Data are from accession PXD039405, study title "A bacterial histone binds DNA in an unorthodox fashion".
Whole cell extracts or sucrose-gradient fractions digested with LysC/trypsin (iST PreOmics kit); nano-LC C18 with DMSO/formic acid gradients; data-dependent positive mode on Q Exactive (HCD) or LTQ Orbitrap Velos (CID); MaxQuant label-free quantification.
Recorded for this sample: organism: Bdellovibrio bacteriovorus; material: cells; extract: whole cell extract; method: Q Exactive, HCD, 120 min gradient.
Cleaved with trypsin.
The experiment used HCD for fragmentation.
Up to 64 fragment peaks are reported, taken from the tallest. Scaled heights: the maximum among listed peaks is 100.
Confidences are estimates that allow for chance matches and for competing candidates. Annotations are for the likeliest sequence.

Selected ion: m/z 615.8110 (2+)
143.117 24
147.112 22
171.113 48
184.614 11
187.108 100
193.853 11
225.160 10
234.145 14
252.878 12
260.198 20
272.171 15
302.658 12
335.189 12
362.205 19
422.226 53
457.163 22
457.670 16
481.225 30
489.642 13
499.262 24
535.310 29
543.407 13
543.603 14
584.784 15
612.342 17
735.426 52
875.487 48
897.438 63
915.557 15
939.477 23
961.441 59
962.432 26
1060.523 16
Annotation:
  147.112 y1+ +K
  362.205 y4+ +GGT
  499.262 y5+ +H
  612.342 y6+ +I
  961.441 y9+ +SDM(+15.99)
  481.225 y9++
  1060.523 y10+ +V
  171.113 b2+ +GL
  897.438 y9-CH4SO+
  143.117 a2+
Peptide call: GLVSDM(+15.99)IHGGTK 0.99
Calculated monoisotopic mass: 1229.6074 Da | Error: +0.0 ppm | Bonds covered: 6 of 11 | Protein's organism: Bdellovibrio bacteriovorus | Precursor neutral mass: 1229.607 Da | Stretches of unproven order: G1-L2, S4-M6, G9-T11
Probable second peptide in the scan: SGM(+15.99)GM(+15.99)SIISTSK (2+), giving y2+ 234.145, y4+ 422.226, y5+ 535.310, y7+ 735.426, y9+ 939.477